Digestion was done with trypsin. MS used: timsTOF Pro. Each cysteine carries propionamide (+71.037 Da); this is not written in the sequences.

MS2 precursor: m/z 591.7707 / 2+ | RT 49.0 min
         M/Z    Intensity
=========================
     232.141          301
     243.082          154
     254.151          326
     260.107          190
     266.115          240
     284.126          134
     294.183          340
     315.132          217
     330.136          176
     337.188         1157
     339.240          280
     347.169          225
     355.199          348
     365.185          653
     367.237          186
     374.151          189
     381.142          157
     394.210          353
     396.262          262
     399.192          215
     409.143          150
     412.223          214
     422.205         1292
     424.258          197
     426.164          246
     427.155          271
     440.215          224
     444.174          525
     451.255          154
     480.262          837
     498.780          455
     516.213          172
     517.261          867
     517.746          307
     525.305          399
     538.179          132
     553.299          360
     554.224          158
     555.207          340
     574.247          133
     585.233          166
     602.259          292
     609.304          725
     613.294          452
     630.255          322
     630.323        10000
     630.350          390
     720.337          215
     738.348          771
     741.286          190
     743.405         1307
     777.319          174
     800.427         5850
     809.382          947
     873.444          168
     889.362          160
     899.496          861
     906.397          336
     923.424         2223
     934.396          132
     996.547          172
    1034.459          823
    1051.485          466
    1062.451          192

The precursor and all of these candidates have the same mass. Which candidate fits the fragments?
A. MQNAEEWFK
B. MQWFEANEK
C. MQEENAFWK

A, peptide MQNAEEWFK. The counts of b and y ions that match are 10 for A, 3 for B and 4 for C.

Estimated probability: 0.99
Peaks accounted for: 923.424: y7 | 809.382: y6 | 480.262: y3 | 1034.459: y8-17 | 738.348: y5 | 609.304: y4 | 444.174: internal NAEE | 1051.485: y8 | 294.183: y2 | 906.397: y7-17 | 315.132: internal NAE | 720.337: y5-18 | 260.107: b2 | 374.151: b3 | 516.213: internal AEEW | 889.362: b7 | 243.082: b2-17